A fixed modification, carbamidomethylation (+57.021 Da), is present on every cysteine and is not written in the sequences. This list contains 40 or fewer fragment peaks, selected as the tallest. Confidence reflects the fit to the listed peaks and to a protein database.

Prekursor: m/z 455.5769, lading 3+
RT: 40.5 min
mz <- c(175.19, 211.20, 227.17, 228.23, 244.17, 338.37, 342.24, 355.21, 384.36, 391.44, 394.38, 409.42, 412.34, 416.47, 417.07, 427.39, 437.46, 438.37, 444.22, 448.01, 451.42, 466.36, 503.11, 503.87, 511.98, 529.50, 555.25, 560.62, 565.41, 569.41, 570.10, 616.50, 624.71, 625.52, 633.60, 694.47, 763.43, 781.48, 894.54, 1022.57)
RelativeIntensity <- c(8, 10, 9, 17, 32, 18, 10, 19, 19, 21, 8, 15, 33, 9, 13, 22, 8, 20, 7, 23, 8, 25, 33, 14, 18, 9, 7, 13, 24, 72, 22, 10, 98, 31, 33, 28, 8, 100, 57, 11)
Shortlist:
#1 VQDQLSEVKYR | 99%
Modified residues: none
Precursor error: -0.5 ppm
Intensity explained: 50%
Backbone bonds with an ion: 10 of 10
Source protein: Nebulin isoform X1 (NEB, A0ABM5F1Q5)
Residues: 126-136
Species: Pogona vitticeps
Measured neutral mass: 1363.709 Da
Stretches of unproven order: none
Peaks accounted for: y1 at 175.19 | b2-NH3 at 211.20 | b2 at 228.23 | y2 at 338.37 | y6^2+ at 391.44 | y7^2+ at 448.01 | y3 at 466.36 | y8^2+ at 511.98 | y4 at 565.41 | y9^2+ at 569.41 | y10^2+ at 633.60 | y5 at 694.47 | y6-H2O at 763.43 | y6 at 781.48 | y7 at 894.54 | y8 at 1022.57

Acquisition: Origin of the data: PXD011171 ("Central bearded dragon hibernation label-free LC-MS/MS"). Taxon: Pogona vitticeps. The proteins had been digested by trypsin. The instrument used was Orbitrap Fusion Lumos. Fragment masses are of low resolution, good to about 0.5 m/z.